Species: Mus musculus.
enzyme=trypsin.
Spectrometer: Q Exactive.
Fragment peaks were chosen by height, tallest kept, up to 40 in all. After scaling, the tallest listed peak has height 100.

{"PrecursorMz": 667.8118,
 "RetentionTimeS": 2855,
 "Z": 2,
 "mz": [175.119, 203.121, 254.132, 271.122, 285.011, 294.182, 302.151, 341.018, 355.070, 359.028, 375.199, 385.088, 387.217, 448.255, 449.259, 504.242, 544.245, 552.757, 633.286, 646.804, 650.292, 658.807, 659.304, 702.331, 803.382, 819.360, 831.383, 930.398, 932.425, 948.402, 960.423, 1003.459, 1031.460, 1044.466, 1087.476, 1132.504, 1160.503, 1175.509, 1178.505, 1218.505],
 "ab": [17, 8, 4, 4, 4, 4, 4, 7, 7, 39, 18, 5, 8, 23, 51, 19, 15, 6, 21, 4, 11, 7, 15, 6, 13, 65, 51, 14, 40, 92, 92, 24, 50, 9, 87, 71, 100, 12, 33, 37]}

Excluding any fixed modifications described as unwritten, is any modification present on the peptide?
The answer is no.

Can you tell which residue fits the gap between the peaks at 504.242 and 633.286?
It works out to 129.044, which fits glutamate (E) (residue mass 129.043).

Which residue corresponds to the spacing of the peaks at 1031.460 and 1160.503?
The residue matching the gap of 129.043 is glutamate (E), residue mass 129.043.

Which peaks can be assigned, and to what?
175.119: y1; 203.121: a2; 375.199: y3; 387.217: b3; 504.242: y4; 544.245: y8-NH3++; 552.757: y8++; 633.286: y5; 658.807: prec-H2O++; 659.304: prec-NH3++; 702.331: b5; 803.382: a6; 819.360: y6; 831.383: b6; 930.398: y7-H2O; 932.425: a7; 948.402: y7; 960.423: b7; 1031.460: b8; 1087.476: y8-NH3; 1132.504: a9; 1160.503: b9

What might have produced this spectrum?
VMREWEEAER (confidence 99%)